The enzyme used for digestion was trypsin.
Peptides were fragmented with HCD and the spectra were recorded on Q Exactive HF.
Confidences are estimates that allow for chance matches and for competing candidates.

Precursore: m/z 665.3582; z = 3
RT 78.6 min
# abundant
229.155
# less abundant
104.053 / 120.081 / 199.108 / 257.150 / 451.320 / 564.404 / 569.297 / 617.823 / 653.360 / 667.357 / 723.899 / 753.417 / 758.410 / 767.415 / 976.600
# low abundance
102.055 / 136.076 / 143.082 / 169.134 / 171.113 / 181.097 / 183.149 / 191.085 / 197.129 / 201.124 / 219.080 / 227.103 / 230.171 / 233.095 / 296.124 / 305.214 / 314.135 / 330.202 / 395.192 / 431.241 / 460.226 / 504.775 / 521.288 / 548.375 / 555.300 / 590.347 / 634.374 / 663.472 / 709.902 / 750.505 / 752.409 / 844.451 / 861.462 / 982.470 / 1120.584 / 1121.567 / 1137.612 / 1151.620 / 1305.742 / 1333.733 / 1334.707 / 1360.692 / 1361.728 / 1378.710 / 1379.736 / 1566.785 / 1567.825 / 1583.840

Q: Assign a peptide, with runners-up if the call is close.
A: [TMTpro]-GIDRDFEPVLSMTPL
Estimated probability: 99%

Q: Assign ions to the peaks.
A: 229.155 [y(2)], 330.202 [y(3)], 590.347 [b(3)], 431.241 [b(5)++], 504.775 [b(6)++], 569.297 [b(7)++], 617.823 [b(8)++], 667.357 [b(9)++], 723.899 [b(10)++], 767.415 [b(11)++], 844.451 [b(5)-NH3], 758.410 [b(11)-H2O++], 169.134 [int PV-CO], 171.113 [int TP-CO], 181.097 [int TP-H2O], 191.085 [int SM-CO], 197.129 [int PV], 199.108 [int TP], 201.124 [int LS], 219.080 [int SM], 227.103 [int EP], 233.095 [int MT], 102.055 [E immonium], 104.053 [M immonium], 120.081 [F immonium], 305.214 [intact tag]